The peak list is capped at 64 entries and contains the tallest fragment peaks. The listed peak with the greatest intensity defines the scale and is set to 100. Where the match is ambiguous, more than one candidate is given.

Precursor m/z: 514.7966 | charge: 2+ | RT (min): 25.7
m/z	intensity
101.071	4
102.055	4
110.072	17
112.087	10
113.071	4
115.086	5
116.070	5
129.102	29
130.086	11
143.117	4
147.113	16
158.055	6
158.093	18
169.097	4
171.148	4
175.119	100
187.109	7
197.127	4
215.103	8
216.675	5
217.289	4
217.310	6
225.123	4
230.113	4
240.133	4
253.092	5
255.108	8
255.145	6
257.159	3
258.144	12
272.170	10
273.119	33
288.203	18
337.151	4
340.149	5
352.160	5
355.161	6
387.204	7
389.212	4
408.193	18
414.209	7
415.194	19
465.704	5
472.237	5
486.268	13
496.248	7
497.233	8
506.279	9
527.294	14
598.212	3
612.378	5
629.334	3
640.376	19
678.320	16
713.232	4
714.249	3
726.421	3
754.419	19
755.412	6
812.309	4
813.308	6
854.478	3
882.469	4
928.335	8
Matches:
#1 RQELLNQK [confident]
Elemental formula: C43H77N15O14; Mass error: +1.2 ppm; Matched intensity: 29%; Cleavages seen: 5 of 7; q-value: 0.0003; Protein: Intersectin-2 (ITSN2, Q9NZM3); Residues: 467-474; Measured neutral mass: 1027.579 Da
What each peak is: 101.07 Q immonium, 102.06 E immonium, 112.09 R-NH3 immonium, 129.10 y_1-H2O, 130.09 y_1-NH3, 147.11 y_1, 255.15 b_4-H2O++, 257.16 y_2-H2O, 258.14 y_2-NH3, 389.21 y_3, 414.21 b_3, 506.28 parent-NH3++, 527.29 b_4, 612.38 a_5, 640.38 b_5, 726.42 y_6-H2O, 754.42 b_6, 854.48 y_7-H2O, 882.47 b_7

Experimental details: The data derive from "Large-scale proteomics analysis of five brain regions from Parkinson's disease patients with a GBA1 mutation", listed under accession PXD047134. organism=Homo sapiens. Non-targeted proteomics of post-mortem brain tissue from Parkinson's disease patients with a GBA1 mutation, idiopathic Parkinson's disease patients and matched controls. The study asks how protein levels and pathways differ between these groups across five brain regions. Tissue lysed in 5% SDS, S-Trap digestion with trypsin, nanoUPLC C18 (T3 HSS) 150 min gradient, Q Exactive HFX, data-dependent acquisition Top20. Conditions of this sample: material: brain tissue; clinical group: idiopathic Parkinson's disease. Proteins were digested with trypsin. Frag. method: HCD.